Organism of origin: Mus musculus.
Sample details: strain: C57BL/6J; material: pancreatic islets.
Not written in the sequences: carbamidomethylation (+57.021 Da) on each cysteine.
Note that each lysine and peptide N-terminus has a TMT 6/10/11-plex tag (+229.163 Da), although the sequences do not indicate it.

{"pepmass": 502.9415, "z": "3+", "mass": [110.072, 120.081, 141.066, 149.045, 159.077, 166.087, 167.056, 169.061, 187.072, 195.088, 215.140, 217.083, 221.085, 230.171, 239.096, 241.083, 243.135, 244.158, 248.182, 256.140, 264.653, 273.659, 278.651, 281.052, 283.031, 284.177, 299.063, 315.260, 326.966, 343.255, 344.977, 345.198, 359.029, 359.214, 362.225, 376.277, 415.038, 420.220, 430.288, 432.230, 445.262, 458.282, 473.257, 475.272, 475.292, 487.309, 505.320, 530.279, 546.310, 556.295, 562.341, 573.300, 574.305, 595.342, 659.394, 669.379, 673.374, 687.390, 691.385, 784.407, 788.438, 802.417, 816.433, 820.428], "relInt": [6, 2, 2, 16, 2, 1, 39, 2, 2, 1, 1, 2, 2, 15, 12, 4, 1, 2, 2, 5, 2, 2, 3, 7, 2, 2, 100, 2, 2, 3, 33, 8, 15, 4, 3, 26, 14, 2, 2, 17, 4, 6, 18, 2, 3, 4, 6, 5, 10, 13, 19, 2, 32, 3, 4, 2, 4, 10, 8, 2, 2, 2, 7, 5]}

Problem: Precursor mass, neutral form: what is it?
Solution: M = (m/z − 1.00728) × 3 = 1505.803 Da.

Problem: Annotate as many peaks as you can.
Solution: 376.277 (y1), 505.320 (y2), 562.341 (y3), 691.385 (y4), 820.428 (y5), 345.198 (b1), 473.257 (b2), 574.305 (b3), 687.390 (b4), 816.433 (b5), 487.309 (y2-H2O), 244.158 (y2-H2O++), 673.374 (y4-H2O), 802.417 (y5-H2O), 573.300 (y8-NH3++), 556.295 (b3-H2O), 669.379 (b4-H2O), 445.262 (a2), 546.310 (a3), 659.394 (a4), 788.438 (a5), 230.171 (intact tag)

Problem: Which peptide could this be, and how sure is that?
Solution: N(deam)QTLQ(deam)EGEK - confident, 98%

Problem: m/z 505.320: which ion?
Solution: The peak at m/z 505.320 is y2: the last 2 residues (EK), charge 1+.

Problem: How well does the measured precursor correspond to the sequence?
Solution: m/z calculated: 502.9399. Resulting error: +3.2 ppm.

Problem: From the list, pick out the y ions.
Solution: y1, y2, y3, y4 and y5.